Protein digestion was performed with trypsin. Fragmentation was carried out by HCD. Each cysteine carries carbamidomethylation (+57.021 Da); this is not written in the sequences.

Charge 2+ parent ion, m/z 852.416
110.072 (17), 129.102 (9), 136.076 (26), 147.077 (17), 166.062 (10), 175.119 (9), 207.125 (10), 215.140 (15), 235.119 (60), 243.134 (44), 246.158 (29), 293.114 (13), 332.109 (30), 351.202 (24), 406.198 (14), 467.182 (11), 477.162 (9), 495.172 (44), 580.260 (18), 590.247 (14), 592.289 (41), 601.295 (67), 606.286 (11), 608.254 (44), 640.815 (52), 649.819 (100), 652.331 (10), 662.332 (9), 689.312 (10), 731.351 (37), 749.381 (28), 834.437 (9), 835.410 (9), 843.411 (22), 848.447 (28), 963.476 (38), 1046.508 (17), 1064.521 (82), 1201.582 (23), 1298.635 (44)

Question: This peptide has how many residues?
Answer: It has 15 residues.

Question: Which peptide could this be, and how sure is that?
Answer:
1. LEYPHTDVSSSLEAR (secure, 99%)

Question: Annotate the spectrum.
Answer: 175.12 = y1 +R; 246.16 = y2 +A; 749.38 = y7; 848.45 = y8 +V; 963.48 = y9 +D; 1064.52 = y10 +T; 1201.58 = y11 +H; 601.30 = y11^2+; 1298.64 = y12 +P; 649.82 = y12^2+; 731.35 = y13^2+ +Y; 243.13 = b2 +LE; 406.20 = b3 +Y; 1046.51 = y10-H2O; 592.29 = y11-H2O^2+; 640.82 = y12-H2O^2+; 215.14 = a2; 843.41 = p-H2O^2+; 207.13 = int PH-CO; 235.12 = int PH; 293.11 = int EY; 110.07 = Imm-H; 136.08 = Imm-Y

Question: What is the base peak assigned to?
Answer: The ion y12^2+ gives the peak at m/z 649.819; it corresponds to the last 12 residues (PHTDVSSSLEAR), charge 2+.

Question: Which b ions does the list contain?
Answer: b2 and b3.

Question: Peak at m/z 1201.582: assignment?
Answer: The ion y11 gives the peak at m/z 1201.582; it corresponds to the last 11 residues (HTDVSSSLEAR), charge 1+.

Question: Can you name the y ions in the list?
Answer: y1, y2, y7, y8, y9, y10, y11, y12 and y13.